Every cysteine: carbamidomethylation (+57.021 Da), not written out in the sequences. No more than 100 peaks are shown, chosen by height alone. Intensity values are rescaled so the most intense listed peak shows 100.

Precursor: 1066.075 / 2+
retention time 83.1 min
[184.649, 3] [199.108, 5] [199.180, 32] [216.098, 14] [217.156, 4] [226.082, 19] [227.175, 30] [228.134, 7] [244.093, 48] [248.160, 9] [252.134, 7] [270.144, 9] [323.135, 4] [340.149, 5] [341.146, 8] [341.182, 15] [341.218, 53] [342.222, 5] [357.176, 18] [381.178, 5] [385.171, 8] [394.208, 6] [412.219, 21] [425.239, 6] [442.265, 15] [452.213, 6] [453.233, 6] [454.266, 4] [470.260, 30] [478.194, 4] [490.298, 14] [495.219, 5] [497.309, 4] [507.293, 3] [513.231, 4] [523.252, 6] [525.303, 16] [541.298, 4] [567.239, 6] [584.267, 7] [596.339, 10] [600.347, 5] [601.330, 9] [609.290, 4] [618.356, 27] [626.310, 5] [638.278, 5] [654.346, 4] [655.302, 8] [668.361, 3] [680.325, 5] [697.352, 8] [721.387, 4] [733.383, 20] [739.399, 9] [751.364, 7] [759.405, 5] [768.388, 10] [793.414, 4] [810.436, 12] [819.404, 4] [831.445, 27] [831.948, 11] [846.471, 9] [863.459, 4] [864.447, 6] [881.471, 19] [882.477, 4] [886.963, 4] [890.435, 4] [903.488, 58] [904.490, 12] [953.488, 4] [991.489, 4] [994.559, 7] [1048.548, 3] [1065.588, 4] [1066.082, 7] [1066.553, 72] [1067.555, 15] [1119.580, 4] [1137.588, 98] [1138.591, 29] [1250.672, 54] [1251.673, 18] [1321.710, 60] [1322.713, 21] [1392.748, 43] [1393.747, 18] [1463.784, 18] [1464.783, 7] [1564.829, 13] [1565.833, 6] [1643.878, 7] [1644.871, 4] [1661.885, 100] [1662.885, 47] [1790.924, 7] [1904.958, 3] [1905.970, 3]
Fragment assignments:
ion	m/z
y2 +TK	248.160
y3 +K[GG]	490.298
y4 +Q	618.356
y5 +D	733.383
y6 +L	846.471
y7 +G	903.488
y9 +AY	1137.588
y10 +I	1250.672
y11 +A	1321.710
y12 +A	1392.748
y13 +A	1463.784
y14 +T	1564.829
y15 +P	1661.885
y15(2+)	831.445
y16 +E	1790.924
y17 +N	1904.958
b2 +II	227.175
b3 +N	341.218
b4 +E	470.260
b6 +PT	668.361
b7 +A	739.399
b8 +A	810.436
b9 +A	881.471
b10 +I	994.559
y4-H2O	600.347
y4-NH3	601.330
y9-H2O	1119.580
y15-H2O	1643.878
y16-H2O(2+)	886.963
b4-NH3	453.233
b7-H2O	721.387
b8-NH3	793.414
b9-H2O	863.459
b9-NH3	864.447
a2	199.180
a4	442.265
int(PT)	199.108
int(NE-CO)	216.098
int(NE-H2O)	226.082
int(IN)	228.134
int(NE)	244.093
int(PTA-H2O)	252.134
int(PTA)	270.144
int(NEP-H2O)	323.135
int(NEP)	341.146
int(PTAA)	341.182
int(INE)	357.176
int(PTAAA)	412.219
int(PTAAAI)	525.303
b3 isotope	342.222
y15(2+) isotope	831.948
b9 isotope	882.477
y7 isotope	904.490
y9 isotope	1138.591
y10 isotope	1251.673
y11 isotope	1322.713
y12 isotope	1393.747
y13 isotope	1464.783
y14 isotope	1565.833
y15-H2O isotope	1644.871
y15 isotope	1662.885
y17 isotope	1905.970
Interpretation: IINEPTAAAIAYGLDQK[GG]TK
P(correct): 0.99
PTMs: a diglycine remnant of ubiquitin on K17
Elemental formula: C94H155N25O31
Intensity explained: 81%
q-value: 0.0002
From protein: non-chaperonin molecular chaperone ATPase (A0A0F7ST05)
Residues: 176-194
Neutral mass: 2130.135 Da
Order not fixed by the main ion series: A11-Y12, T18-K19

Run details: Origin (species): Phaffia rhodozyma. Experimental condition: strain: CBS 6938; genotype: wild type; material: cells; time: 12 h culture; extract: K-ε-GG ubiquitin remnant peptide enrichment. The peptides result from digestion with trypsin. The instrument was Q Exactive HF-X, and the fragmentation method was HCD.